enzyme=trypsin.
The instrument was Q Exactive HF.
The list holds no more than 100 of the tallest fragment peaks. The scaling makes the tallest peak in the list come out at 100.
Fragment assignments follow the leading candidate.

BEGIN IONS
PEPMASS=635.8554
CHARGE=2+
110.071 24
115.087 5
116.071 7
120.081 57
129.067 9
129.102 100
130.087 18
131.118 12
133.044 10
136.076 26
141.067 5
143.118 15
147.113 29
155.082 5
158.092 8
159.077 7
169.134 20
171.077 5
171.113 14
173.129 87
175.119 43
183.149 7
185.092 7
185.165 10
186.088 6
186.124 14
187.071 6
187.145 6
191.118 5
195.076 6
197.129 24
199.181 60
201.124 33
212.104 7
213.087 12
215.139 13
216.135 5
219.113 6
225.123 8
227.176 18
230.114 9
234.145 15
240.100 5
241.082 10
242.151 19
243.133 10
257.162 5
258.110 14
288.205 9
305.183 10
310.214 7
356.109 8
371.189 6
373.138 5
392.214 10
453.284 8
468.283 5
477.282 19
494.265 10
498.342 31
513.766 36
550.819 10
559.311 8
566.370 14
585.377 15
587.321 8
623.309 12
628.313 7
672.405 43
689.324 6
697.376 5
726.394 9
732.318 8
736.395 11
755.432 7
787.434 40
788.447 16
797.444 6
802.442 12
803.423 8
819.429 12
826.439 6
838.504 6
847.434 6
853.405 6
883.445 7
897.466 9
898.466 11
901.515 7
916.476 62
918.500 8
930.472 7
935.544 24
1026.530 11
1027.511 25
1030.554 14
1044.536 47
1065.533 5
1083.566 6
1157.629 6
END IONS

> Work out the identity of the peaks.
175.119 y1, 288.205 y2, 498.342 y4, 585.377 y5, 672.405 y6, 787.434 y7, 916.476 y8, 1044.536 y9, 1157.629 y10, 227.176 b2, 158.092 y1-NH3, 898.466 y8-H2O, 1026.530 y9-H2O, 1027.511 y9-NH3, 513.766 y9-H2O^2+, 199.181 a2, 373.138 internal QED

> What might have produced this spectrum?
LLQEDSSPLLR [high, 99%]